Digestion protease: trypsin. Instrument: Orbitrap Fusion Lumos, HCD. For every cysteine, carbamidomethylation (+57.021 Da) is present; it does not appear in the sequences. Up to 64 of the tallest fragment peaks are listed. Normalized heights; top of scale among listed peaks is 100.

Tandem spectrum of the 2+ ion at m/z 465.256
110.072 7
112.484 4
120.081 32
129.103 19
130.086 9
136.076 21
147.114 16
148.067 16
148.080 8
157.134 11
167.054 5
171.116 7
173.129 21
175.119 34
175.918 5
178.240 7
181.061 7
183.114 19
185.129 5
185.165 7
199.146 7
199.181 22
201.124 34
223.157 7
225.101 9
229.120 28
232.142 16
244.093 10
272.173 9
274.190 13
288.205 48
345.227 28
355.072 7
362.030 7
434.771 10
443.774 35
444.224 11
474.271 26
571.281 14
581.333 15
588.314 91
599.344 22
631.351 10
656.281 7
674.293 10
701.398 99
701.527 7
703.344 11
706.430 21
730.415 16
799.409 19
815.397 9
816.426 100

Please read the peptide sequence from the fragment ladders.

A neutral mass of 928.497 Da follows from the precursor at m/z 465.256 with charge 2+.

Stepping through the y ions from the C-terminus, beginning from water plus a proton (19.018):
y1 175.119: +156.101 = R
y2 288.205: +113.086 = L/I
y3 345.227: +57.022 = G
y4 474.271: +129.044 = E
y5 588.314: +114.043 = N
y6 701.398: +113.084 = L/I
y7 816.426: +115.028 = D
From: last y ion; to: whole peptide (MH+); difference: 113.08 = L/I

The peptide in the match is LDINEGLR, at 928.498 Da by calculation. The mass differences alone cannot distinguish L from I.

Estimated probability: 0.99
Assigned peaks: internal GL at 171.116 | y1 at 175.119 | a2 at 201.124 | b2 at 229.120 | internal NE at 244.093 | y2 at 288.205 | y3 at 345.227 | y4 at 474.271 | y5-NH3 at 571.281 | y5 at 588.314 | y6 at 701.398 | y7 at 816.426